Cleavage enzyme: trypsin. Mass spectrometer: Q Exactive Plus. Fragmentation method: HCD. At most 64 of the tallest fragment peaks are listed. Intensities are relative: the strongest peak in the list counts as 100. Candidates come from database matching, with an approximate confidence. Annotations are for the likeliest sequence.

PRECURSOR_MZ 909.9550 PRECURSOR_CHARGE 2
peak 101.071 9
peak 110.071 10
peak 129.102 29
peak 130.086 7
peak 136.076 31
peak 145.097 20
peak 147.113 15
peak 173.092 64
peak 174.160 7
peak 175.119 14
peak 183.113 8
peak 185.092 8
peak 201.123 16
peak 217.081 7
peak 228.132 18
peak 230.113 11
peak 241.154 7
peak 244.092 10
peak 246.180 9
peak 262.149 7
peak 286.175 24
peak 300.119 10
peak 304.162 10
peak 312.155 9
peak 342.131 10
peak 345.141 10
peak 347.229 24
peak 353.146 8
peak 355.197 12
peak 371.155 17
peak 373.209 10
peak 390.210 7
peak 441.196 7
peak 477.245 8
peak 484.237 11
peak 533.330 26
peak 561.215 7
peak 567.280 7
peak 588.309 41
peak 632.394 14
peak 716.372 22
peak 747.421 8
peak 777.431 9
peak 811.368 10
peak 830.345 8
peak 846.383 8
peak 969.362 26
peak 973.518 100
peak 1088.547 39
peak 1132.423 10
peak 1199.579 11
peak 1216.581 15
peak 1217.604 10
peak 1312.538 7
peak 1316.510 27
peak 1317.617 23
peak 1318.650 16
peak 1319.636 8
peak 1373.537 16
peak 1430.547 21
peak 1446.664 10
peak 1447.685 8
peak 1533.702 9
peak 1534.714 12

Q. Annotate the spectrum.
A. 147.11 [y1+ +K], 246.18 [y2+ +V], 347.23 [y3+ +T], 533.33 [y5+ +SV], 973.52 [y9+], 1088.55 [y10+ +D], 173.09 [b2+ +TA], 286.18 [b3+ +L], 373.21 [b4+ +S], 846.38 [b8+], 129.10 [y1-H2O+], 130.09 [y1-NH3+], 1199.58 [y11-NH3+], 355.20 [b4-H2O+], 484.24 [b5-H2O+], 145.10 [a2+], 345.14 [int TQD], 441.20 [int PDDI], 101.07 [imm(Q)]

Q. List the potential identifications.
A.
1) TALSETQDPDDISVTVK, 99%

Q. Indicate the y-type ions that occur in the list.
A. y1, y2, y3, y5, y9 and y10.

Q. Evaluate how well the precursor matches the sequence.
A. m/z (calc) = 909.9520; error = +3.3 ppm.

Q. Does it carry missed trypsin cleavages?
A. None present.

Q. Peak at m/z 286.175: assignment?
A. The signal at m/z 286.175 corresponds to b3+, namely the first 3 residues (TAL), charge 1+.